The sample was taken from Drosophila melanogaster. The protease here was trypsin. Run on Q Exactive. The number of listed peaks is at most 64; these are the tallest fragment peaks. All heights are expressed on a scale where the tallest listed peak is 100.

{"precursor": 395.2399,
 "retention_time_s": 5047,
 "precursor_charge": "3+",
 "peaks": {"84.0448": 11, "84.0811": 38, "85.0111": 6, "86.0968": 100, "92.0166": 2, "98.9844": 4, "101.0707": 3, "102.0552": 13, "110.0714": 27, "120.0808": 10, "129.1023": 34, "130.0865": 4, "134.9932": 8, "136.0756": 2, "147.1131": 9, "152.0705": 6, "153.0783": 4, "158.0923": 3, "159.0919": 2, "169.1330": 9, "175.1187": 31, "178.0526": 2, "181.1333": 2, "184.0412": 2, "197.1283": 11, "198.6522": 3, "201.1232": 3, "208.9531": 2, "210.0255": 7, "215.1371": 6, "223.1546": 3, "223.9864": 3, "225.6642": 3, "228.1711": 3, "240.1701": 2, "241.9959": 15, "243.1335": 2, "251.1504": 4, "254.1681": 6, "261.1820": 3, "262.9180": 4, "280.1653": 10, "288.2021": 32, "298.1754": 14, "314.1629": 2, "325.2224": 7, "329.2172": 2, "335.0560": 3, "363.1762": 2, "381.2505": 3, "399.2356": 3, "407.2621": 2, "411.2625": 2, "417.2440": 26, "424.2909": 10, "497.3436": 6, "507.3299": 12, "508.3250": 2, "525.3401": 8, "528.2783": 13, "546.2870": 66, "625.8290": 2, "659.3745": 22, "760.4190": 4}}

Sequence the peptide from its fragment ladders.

Precursor m/z = 395.2399, charge = 3+, neutral mass = 1182.698 Da.

Start at 19.018 (water plus a proton) and follow the y series from the C-terminus:
y1 175.1187: +156.1009 = R
y2 288.2021: +113.0834 = L/I
y3 417.2440: +129.0419 = E
y4 546.2870: +129.0430 = E
y5 659.3745: +113.0875 = L/I
y6 760.4190: +101.0445 = T
The last y ion falls 423.29 short of MH+, which corresponds to an unread stretch

Stepping through the b ions from the N-terminus, beginning from a proton (1.007):
b2 228.1711: +227.1638 = a gap, perhaps K + V
b3 325.2224: +97.0513 = P
b4 424.2909: +99.0685 = V
b5 525.3401: +101.0492 = T

These singly charged ions give only part of the sequence: [227.1638]PVTLEELR. L stands for leucine or isoleucine, which have the same mass.

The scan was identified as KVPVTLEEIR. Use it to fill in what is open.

The gap of 227.1638 is KV, calculated 227.163.
Peptide mass: 1182.697 Da (calculated).

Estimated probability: 99%
Marked peaks:
84.0448 imm(E-H2O)
84.0811 imm(K-NH3)
86.0968 imm(L/I)
102.0552 imm(E)
158.0923 y1-NH3
169.1330 VP-CO internal
175.1187 y1
197.1283 VP internal
201.1232 VT internal
215.1371 TL internal
228.1711 b2
243.1335 LE internal
254.1681 b5-H2O^2
280.1653 PVT-H2O internal
288.2021 y2
298.1754 PVT internal
325.2224 b3
399.2356 y3-H2O
407.2621 b4-NH3
411.2625 PVTL internal
417.2440 y3
424.2909 b4
497.3436 a5
507.3299 b5-H2O
525.3401 b5
528.2783 y4-H2O
546.2870 y4
659.3745 y5
760.4190 y6